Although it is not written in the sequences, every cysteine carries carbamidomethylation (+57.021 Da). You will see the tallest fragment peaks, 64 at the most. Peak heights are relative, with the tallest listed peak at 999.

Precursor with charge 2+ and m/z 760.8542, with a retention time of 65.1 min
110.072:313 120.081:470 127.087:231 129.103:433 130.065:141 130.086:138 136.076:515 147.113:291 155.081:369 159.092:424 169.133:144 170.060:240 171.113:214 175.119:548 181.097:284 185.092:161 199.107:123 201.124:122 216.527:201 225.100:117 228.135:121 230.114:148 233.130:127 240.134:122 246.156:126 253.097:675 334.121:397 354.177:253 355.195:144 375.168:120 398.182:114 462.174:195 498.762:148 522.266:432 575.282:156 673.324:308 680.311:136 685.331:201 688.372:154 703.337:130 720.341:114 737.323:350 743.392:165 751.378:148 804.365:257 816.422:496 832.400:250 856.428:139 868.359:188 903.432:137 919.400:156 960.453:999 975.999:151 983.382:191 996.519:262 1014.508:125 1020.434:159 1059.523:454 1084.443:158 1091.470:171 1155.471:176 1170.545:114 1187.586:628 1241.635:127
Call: WM(+15.99)QVGAFYPYSR (very strong, 99%)
Formula: C72H97N17O18S | Error: +1.3 ppm | Bond coverage: 8 of 11 | Protein: Sucrase-isomaltase, intestinal (Sis, F8VQM5) | Location: 1536-1547 | Residues the ladder does not order: W1-M2, P9-S11
Ion assignments: 120.081: imm F, 136.076: imm Y, 159.092: imm W, 175.119: y1, 228.135: VGA internal, 334.121: b2, 375.168: M(+15.99)QV internal, 398.182: b3-CH4SO, 462.174: b3, 522.266: y4, 685.331: y5, 832.400: y6, 903.432: y7, 960.453: y8, 1059.523: y9, 1170.545: y10-NH3, 1187.586: y10
Likely also present: IPSAVGYQPTLATDMGTM(+15.99)QER (3+), giving 737.323: y6, 816.422: b8, 868.359: y7, 1084.443: y9, 1155.471: y10

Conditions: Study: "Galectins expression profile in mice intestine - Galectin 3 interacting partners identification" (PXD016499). organism=Mus musculus. Experimental condition: strain: C57BL/6; material: jejunum enterocytes. The protein sample was treated with trypsin for digestion. The method of fragmentation was HCD.